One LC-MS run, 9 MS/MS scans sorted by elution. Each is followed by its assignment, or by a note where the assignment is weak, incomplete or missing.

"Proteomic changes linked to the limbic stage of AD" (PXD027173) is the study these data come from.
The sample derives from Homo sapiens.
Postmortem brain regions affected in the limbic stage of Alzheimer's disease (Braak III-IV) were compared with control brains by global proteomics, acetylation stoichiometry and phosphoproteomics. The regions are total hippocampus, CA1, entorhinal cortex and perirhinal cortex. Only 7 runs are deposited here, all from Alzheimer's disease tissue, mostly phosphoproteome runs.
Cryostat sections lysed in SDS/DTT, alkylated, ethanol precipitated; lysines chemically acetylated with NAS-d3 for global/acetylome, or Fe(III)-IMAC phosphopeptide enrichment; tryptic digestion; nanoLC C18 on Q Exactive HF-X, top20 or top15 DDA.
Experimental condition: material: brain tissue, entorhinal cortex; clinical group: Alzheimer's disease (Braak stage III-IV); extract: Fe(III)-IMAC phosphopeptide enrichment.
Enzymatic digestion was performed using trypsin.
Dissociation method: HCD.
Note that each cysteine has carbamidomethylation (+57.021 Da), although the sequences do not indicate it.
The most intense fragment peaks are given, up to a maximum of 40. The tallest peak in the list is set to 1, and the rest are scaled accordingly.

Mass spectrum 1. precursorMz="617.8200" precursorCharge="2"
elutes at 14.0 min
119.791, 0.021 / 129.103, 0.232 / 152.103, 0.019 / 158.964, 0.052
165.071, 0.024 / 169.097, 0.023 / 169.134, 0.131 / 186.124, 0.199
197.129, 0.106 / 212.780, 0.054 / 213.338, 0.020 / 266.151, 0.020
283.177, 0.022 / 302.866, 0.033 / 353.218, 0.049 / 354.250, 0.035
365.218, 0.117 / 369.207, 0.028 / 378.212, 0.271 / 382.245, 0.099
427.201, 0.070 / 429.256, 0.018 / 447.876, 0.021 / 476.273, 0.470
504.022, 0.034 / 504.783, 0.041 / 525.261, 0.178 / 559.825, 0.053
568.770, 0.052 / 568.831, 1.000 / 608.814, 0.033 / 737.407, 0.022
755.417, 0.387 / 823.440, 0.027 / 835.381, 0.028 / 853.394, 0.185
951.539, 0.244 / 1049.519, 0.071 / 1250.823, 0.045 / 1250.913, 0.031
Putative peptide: GKPVPTQGS[Phospho]RK [85%]; or GKPVPT[Phospho]QGSRK [5%]
Molecular formula: C49H88N17O18P | Matched intensity: 86%
Fragment matches for the leading candidate: 568.83 is precursor-H3PO4(2+); 476.27 is y9-H3PO4(2+); 755.42 is y7-H3PO4; 378.21 is y7-H3PO4(2+); 951.54 is y9-H3PO4; 129.10 is y1-H2O; 186.12 is b2; 853.39 is y7; 525.26 is y9(2+); 169.13 is PV-CO internal; 365.22 is b4-NH3; 197.13 is PV internal; 382.25 is b4; 1049.52 is y9; 427.20 is y7(2+); 354.25 is a4; 608.81 is precursor-H2O(2+); 835.38 is y7-H2O; 169.10 is b2-NH3; 283.18 is b3; 266.15 is b3-NH3; 429.26 is y4-H3PO4

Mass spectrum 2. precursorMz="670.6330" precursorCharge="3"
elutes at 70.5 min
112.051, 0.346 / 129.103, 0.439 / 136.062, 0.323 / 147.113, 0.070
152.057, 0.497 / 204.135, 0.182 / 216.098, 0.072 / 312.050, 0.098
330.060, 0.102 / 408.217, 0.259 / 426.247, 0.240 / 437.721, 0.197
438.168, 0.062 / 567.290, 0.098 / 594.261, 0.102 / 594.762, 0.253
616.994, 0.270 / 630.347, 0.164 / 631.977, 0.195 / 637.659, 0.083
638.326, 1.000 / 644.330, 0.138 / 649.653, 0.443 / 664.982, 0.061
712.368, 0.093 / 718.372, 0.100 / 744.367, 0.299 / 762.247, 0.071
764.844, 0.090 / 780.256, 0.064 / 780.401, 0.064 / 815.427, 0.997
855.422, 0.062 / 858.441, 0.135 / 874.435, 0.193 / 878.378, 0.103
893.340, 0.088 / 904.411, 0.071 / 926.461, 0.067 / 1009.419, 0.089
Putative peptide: GHS[Phospho]ETSTLSSQPSIDEVR [30%]; or GHSET[Phospho]STLSSQPSIDEVR [20%]; or GHSETS[Phospho]TLSSQPSIDEVR [5%]
Fragment matches for the leading candidate: 815.43 is y7; 408.22 is y7(2+); 718.37 is y6; 893.34 is b8; 762.25 is b7-H2O; 926.46 is y8-NH3; 780.26 is b7; 438.17 is b8-H2O(2+)

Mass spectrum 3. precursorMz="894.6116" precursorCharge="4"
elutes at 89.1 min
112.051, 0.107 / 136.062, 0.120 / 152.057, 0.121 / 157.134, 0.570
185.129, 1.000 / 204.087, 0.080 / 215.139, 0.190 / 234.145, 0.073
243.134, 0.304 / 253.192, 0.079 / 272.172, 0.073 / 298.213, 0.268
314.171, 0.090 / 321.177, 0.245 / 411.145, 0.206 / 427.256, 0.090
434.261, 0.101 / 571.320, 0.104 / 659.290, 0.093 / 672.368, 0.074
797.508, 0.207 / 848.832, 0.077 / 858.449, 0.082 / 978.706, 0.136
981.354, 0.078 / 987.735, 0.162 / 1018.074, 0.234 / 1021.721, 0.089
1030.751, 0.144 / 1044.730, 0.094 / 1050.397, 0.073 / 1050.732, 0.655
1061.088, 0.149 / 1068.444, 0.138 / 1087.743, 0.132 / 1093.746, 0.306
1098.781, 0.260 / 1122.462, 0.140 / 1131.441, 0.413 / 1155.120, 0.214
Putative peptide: IALESEGRPEEQM[Oxidation]ES[Phospho]DNCSGGDDDWTHLSSK [35%]; or IALESEGRPEEQM[Oxidation]ESDNCS[Phospho]GGDDDWTHLSSK [30%]; or IALES[Phospho]EGRPEEQM[Oxidation]ESDNCSGGDDDWTHLSSK [20%]
Fragment matches for the leading candidate: 185.13 is b2; 157.13 is a2; 298.21 is b3; 321.18 is y3; 571.32 is y5; 434.26 is y4; 659.29 is y12(2+); 314.17 is ALE internal; 427.26 is b4; 858.45 is y7; 672.37 is y6; 1050.40 is y27(3+); 234.15 is y2

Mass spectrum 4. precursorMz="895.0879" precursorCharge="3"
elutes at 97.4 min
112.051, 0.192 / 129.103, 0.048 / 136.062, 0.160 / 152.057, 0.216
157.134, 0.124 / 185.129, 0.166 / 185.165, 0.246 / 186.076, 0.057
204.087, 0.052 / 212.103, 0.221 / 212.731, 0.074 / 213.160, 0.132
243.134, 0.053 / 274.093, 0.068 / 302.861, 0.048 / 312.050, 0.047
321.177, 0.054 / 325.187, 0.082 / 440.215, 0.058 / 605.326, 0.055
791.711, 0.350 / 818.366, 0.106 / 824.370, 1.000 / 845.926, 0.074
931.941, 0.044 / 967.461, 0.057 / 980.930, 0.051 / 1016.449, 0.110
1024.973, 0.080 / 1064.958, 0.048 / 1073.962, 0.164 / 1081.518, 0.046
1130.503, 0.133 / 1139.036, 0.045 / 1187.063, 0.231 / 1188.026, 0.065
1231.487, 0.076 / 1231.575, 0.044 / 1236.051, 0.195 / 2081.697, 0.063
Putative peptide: IVPNIDAGSIISDTERS[Phospho]DDGKESGK [30%]; or IVPNIDAGSIIS[Phospho]DTERSDDGKESGK [25%]; or IVPNIDAGS[Phospho]IISDTERSDDGKESGK [20%]; or IVPNIDAGSIISDT[Phospho]ERSDDGKESGK [10%]
Fragment matches for the leading candidate: 824.37 is y23(3+); 185.17 is a2; 1187.06 is y23-H3PO4(2+); 1236.05 is y23(2+); 1073.96 is y20(2+); 1130.50 is y21(2+); 213.16 is b2; 1016.45 is y19(2+); 325.19 is PNI internal; 1024.97 is y20-H3PO4(2+); 440.22 is PNID internal; 967.46 is y19-H3PO4(2+); 605.33 is y6; 980.93 is y18(2+); 1064.96 is y20-H2O(2+); 129.10 is y1-H2O; 1081.52 is y21-H3PO4(2+); 931.94 is y18-H3PO4(2+)

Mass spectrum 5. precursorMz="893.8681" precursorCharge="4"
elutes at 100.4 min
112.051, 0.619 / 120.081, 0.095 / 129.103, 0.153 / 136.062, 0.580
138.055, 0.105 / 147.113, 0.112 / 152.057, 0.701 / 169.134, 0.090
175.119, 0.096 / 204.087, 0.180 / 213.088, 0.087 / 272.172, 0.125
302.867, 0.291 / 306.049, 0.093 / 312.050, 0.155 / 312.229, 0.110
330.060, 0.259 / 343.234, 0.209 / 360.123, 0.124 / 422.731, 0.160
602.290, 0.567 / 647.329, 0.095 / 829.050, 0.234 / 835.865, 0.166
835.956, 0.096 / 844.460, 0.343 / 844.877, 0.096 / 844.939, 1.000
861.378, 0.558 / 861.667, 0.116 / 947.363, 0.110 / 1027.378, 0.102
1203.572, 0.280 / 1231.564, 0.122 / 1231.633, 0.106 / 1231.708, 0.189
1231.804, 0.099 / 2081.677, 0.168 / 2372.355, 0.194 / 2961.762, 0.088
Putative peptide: GAPSQDDESGGIEDS[Phospho]PDRGACSTPDM[Oxidation]PQFEPVK [35%]; or GAPS[Phospho]QDDESGGIEDSPDRGACSTPDM[Oxidation]PQFEPVK [10%]; or GAPSQDDES[Phospho]GGIEDSPDRGACSTPDM[Oxidation]PQFEPVK [5%]
Fragment matches for the leading candidate: 602.29 is y10(2+); 844.46 is y7; 1203.57 is y10; 343.23 is y3; 422.73 is y7(2+); 129.10 is y1-H2O; 360.12 is PDM[Oxidation] internal; 147.11 is y1; 947.36 is b18(2+); 120.08 is Imm-F

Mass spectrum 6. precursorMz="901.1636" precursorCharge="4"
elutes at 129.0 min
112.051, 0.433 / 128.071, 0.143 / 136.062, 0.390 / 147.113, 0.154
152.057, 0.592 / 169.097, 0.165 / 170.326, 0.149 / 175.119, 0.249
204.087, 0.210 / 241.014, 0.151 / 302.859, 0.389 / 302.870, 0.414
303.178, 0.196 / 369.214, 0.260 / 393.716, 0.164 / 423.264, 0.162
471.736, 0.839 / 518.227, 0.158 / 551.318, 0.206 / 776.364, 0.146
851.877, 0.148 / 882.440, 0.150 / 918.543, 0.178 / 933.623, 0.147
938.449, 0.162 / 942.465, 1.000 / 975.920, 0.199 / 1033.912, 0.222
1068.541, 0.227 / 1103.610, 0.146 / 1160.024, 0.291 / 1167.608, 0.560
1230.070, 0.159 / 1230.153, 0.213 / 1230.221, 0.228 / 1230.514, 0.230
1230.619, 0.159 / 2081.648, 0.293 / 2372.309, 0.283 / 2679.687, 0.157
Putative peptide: GPSPLVTM[Oxidation]TPAVPAVTPVDEESS[Phospho]DGEPDQEAVQR [30%]; or GPSPLVTM[Oxidation]TPAVPAVTPVDEES[Phospho]SDGEPDQEAVQR [25%]; or GPSPLVTM[Oxidation]TPAVPAVT[Phospho]PVDEESSDGEPDQEAVQR [5%]
Fragment matches for the leading candidate: 942.47 is y8; 471.74 is y8(2+); 1167.61 is b12; 369.21 is TPAV internal; 175.12 is y1; 1068.54 is b11; 1033.91 is y18(2+); 551.32 is b6; 303.18 is y2; 882.44 is b9-H2O; 1103.61 is b12-CH4SO

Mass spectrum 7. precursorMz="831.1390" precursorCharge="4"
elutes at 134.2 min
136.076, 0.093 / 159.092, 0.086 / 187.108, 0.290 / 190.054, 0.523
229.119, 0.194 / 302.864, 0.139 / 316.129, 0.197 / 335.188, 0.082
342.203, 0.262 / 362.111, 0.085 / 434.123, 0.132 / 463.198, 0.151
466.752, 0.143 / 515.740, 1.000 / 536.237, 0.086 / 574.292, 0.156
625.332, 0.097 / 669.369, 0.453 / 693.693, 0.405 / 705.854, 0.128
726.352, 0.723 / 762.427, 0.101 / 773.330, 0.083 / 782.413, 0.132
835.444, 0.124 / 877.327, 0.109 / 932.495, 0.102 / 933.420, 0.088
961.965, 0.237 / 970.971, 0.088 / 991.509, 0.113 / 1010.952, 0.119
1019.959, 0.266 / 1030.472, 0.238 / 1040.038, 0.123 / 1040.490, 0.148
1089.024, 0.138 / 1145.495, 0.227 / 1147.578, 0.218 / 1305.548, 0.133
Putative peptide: WEFFYGSLDPPSSGAKPPEQAPPS[Phospho]PPGVGSR [90%]
Molecular formula: C149H214N37O48P | Matched intensity: 56%
Fragment matches: 515.74 is y10(2+); 726.35 is y22(3+); 669.37 is y7; 1030.47 is b8; 1145.50 is b9; 316.13 is b2; 229.12 is LD internal; 463.20 is b3; 1040.49 is y21(2+); 466.75 is y10-H3PO4(2+); 1089.02 is y22(2+); 835.44 is y9-H3PO4; 1040.04 is y22-H3PO4(2+); 991.51 is y21-H3PO4(2+); 932.50 is y10-H3PO4; 136.08 is Imm-Y; 933.42 is y9; 159.09 is Imm-W; 362.11 is PPS[Phospho] internal; 773.33 is b5; 335.19 is y7(2+)

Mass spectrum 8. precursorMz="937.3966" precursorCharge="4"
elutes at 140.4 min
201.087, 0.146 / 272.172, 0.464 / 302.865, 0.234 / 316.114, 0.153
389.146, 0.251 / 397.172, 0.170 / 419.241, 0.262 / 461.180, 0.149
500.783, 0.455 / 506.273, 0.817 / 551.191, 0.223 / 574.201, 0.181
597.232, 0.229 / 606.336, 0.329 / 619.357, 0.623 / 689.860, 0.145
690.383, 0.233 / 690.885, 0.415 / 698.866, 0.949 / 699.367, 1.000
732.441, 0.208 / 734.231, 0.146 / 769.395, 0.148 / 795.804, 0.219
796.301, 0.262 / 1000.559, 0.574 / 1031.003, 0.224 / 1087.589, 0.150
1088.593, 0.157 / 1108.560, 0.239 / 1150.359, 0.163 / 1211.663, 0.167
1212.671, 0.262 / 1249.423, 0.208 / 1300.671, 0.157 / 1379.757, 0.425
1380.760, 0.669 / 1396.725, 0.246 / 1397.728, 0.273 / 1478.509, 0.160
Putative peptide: AEDEECENDGVGGNLLCS[Phospho]YGTPPDSPGNLLSFPR [40%]; or AEDEECENDGVGGNLLCSYGT[Phospho]PPDSPGNLLSFPR [30%]; or AEDEECENDGVGGNLLCSY[Phospho]GTPPDSPGNLLSFPR [20%]
Fragment matches for the leading candidate: 699.37 is y13(2+)+i; 698.87 is y13(2+); 506.27 is y4; 619.36 is y5; 1000.56 is y9; 272.17 is y2; 500.78 is y9(2+); 1397.73 is y13+i; 419.24 is y3; 1396.73 is y13; 732.44 is y6; 574.20 is b5; 397.17 is PPDS internal; 1088.59 is y10+i; 316.11 is b3; 1087.59 is y10; 201.09 is b2; 734.23 is b6; 689.86 is y13-H2O(2+)

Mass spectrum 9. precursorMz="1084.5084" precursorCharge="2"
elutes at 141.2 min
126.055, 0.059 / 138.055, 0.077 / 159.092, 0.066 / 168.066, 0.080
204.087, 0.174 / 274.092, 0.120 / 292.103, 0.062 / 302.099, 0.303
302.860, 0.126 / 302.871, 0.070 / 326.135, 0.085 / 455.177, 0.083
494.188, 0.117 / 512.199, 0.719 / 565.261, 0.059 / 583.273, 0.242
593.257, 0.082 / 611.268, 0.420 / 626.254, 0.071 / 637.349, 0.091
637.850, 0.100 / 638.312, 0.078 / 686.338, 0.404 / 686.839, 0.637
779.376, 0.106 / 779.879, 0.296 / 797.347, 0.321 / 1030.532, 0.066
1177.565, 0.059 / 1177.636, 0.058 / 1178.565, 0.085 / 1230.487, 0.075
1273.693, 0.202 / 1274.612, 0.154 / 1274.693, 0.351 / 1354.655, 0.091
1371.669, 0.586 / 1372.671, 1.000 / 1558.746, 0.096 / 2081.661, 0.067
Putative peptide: [Gln->pyro-Glu]-QVDEGVWPPPNNLLSQS[Phospho]PK [75%]; or [Gln->pyro-Glu]-QVDEGVWPPPNNLLS[Phospho]QSPK [15%]
Fragment matches for the leading candidate: 512.20 is b5; 686.84 is y12(2+)+i; 1371.67 is y12; 611.27 is b6; 686.34 is y12(2+); 797.35 is b7; 302.10 is DEG internal; 583.27 is a6; 1273.69 is y12-H3PO4; 1274.61 is y11; 494.19 is b5-H2O; 779.38 is y13(2+); 637.85 is y12-H3PO4(2+)+i; 637.35 is y12-H3PO4(2+); 326.14 is b3; 1178.57 is y10+i; 455.18 is b4; 593.26 is b6-H2O; 626.25 is y5; 159.09 is Imm-W; 1177.57 is y10